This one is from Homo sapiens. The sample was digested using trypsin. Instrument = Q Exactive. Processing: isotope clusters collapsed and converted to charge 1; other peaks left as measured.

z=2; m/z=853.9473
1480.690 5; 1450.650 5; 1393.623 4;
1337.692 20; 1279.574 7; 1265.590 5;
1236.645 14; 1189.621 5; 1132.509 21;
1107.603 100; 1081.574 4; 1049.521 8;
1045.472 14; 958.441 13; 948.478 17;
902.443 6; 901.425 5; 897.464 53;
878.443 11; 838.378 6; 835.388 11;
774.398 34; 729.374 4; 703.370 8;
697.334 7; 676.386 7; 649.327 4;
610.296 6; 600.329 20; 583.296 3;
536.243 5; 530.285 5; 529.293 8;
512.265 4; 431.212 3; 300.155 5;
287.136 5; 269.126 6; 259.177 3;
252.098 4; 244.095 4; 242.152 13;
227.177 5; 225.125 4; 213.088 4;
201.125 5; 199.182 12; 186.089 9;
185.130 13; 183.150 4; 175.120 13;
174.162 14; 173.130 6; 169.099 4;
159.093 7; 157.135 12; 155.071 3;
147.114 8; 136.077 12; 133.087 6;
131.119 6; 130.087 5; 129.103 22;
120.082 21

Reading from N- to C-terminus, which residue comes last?
Residue: arginine (R).

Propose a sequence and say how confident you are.
ALGQTEPLPAEAPWAR
How sure: 0.99

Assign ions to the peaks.
* 157.135 = a_2
* 159.093 = imm. W
* 169.099 = internal PA
* 175.120 = y_1
* 185.130 = b_2
* 186.089 = internal GQ
* 242.152 = b_3
* 269.126 = internal GQT-H2O
* 287.136 = internal GQT
* 512.265 = y_4-NH3
* 529.293 = y_4
* 600.329 = y_5
* 729.374 = y_6
* 897.464 = y_8
* 1107.603 = y_10
* 1236.645 = y_11
* 1337.692 = y_12

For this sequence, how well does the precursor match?
The calculated m/z is 853.9467, so the error is +0.7 ppm.